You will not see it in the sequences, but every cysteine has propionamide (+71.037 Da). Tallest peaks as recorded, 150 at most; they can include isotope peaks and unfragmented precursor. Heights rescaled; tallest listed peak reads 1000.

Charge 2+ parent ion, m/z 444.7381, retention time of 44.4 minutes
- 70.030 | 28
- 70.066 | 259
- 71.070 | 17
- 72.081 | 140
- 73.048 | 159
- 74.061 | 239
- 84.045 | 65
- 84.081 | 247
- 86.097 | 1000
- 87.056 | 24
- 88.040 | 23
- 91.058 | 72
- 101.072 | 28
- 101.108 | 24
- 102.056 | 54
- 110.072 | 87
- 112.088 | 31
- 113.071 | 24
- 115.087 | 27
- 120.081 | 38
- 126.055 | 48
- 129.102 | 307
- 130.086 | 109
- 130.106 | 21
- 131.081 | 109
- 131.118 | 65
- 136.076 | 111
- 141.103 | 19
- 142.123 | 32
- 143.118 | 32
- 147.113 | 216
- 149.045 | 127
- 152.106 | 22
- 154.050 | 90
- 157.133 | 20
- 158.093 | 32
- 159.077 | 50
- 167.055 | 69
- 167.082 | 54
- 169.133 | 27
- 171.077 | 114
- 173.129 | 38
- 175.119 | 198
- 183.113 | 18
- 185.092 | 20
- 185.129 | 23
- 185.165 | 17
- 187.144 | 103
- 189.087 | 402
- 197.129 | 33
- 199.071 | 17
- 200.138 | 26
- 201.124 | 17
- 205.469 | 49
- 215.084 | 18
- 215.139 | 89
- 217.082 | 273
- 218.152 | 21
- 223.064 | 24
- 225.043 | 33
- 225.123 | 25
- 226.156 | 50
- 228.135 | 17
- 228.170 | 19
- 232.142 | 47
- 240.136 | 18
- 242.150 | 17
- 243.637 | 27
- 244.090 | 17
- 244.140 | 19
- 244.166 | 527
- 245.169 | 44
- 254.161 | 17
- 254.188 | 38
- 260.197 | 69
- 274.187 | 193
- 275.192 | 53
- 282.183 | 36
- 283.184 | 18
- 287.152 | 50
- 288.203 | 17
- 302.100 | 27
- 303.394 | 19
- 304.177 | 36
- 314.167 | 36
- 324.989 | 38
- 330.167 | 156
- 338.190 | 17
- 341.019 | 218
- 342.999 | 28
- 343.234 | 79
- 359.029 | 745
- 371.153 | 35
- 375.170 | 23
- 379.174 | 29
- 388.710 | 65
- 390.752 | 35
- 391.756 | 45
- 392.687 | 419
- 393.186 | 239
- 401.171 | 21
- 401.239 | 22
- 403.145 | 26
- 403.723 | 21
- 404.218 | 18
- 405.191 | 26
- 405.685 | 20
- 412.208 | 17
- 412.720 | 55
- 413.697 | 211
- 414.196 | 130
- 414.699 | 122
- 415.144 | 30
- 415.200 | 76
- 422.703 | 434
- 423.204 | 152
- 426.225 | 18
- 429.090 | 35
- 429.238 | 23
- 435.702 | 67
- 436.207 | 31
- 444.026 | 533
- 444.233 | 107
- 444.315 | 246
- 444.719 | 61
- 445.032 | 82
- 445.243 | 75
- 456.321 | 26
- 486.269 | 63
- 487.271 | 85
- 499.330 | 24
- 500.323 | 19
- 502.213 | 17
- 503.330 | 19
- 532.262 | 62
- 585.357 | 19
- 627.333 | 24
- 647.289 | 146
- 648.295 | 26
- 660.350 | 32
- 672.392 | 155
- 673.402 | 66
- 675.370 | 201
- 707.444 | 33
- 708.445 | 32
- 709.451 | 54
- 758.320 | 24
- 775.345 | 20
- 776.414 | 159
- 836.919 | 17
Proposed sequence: SESEIVPK
Confidence: 0.98
Modified residues: none | Calculated monoisotopic mass: 887.4600 Da | Precursor mass error: +1.8 ppm | Intensity explained: 32% | Bond coverage: 6 of 7 | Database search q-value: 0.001 | From protein: HBS1-like protein (HBS1L, Q9Y450) | Species: Homo sapiens | Precursor neutral mass: 887.462 Da | Order not fixed by the main ion series: S1-E2
Assigned peaks: 70.066 is P immonium; 71.070 is P immonium isotope; 72.081 is V immonium; 84.045 is E-H2O immonium; 84.081 is K-NH3 immonium; 86.097 is L/I immonium; 101.108 is K immonium; 102.056 is E immonium; 129.102 is y1-H2O+; 130.086 is y1-NH3+; 130.106 is y1-H2O+ isotope; 147.113 is y1+; 189.087 is a2+; 199.071 is b2-H2O+; 217.082 is b2+; 226.156 is y2-H2O+; 244.166 is y2+; 245.169 is y2+ isotope; 330.167 is internal SEI; 343.234 is y3+; 415.144 is b4-H2O+; 429.238 is internal SEIV; 456.321 is y4+; 585.357 is y5+; 672.392 is y6+

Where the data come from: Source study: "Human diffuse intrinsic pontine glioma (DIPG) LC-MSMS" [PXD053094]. This sample is of Homo sapiens origin. Experimental condition: material: anti-Flag immunoprecipitate from whole-cell lysate; extract: Flag affinity pull-down, SDS-PAGE gel bands. The proteins had been digested by trypsin. Acquired on Q Exactive HF with HCD.